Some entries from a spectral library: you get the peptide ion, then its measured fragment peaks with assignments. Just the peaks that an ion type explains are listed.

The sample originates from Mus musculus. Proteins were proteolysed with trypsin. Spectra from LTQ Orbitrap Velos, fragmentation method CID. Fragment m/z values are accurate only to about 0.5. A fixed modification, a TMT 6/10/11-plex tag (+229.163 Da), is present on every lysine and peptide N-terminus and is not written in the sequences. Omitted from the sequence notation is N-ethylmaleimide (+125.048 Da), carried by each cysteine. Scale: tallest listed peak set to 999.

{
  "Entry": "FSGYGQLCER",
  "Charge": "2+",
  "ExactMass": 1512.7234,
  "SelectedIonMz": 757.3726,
  "data": [[684.3, 392, "b4"], [741.3, 392, "b5"], [748.6, 999, "precursor-H2O++"], [830.4, 352, "y6"], [869.4, 580, "b6"], [964.5, 221, "b7-H2O"], [965.6, 225, "b7-NH3"], [982.6, 598, "b7"], [1050.5, 372, "y8"], [1137.4, 948, "y9"], [1339.6, 545, "b9"]]
}
Assignment confidence: secure

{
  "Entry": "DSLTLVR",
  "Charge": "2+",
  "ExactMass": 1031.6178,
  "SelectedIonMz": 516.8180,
  "data": [[175.1, 306, "y1"], [257.1, 96, "y2-NH3"], [345.2, 295, "b1"], [432.2, 94, "b2"], [488.2, 82, "y4"], [507.9, 939, "precursor-H2O++"], [545.4, 121, "b3"], [601.4, 74, "y5"], [628.3, 241, "b4-H2O"], [646.4, 413, "b4"], [688.4, 545, "y6"], [689.5, 60, "y6 iso1"], [731.4, 64, "a5"], [741.4, 204, "b5-H2O"], [759.4, 999, "b5"], [760.4, 79, "b5 iso1"], [830.5, 54, "a6"], [858.5, 730, "b6"], [859.4, 65, "b6 iso1"]]
}
Assignment confidence: secure

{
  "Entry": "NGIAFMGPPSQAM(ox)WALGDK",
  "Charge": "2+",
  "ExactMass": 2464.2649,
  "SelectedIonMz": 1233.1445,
  "data": [[376.4, 39, "y1"], [514.2, 32, "b3"], [585.4, 44, "b4"], [863.4, 88, "b6"], [918.5, 31, "y6"], [920.4, 101, "b7"], [921.4, 37, "b7 iso1"], [1201.1, 999, "b10"], [1202.1, 293, "b10 iso1"], [1329.5, 32, "b11"], [1545.7, 79, "y12"], [1546.9, 24, "y12 iso1"], [1602.7, 89, "y13"], [1603.8, 29, "y13 iso1"], [1880.7, 36, "y15"], [1951.8, 24, "y16"]]
}
Assignment confidence: secure